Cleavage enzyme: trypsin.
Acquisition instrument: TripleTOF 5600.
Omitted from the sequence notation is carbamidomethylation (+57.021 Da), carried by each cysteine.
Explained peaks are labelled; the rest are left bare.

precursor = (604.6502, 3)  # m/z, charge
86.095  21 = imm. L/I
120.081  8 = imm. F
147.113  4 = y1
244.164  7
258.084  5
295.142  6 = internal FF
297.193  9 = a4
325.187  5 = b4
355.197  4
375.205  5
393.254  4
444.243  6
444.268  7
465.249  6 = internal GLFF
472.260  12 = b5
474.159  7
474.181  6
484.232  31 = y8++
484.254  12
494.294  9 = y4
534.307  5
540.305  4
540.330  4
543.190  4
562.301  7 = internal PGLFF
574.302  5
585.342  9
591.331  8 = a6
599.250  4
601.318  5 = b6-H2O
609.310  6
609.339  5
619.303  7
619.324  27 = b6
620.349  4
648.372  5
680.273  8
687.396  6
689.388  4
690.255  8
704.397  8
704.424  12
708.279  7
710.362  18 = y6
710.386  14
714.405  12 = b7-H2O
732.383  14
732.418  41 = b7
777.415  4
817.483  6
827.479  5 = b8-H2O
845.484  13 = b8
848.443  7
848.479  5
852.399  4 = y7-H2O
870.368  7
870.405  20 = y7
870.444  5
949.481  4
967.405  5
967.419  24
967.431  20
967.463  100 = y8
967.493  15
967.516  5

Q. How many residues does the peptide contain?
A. Number of residues: 16.

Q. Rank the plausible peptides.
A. GPGLFFILPCTDSFIK, 99%

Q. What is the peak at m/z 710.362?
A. That's y6 at m/z 710.362, in other words the last 6 residues (TDSFIK), charge 1+.

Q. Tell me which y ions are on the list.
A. y1, y4, y6, y7 and y8.

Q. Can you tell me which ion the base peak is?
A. m/z 967.463 = y8; the last 8 residues (PCTDSFIK), charge 1+.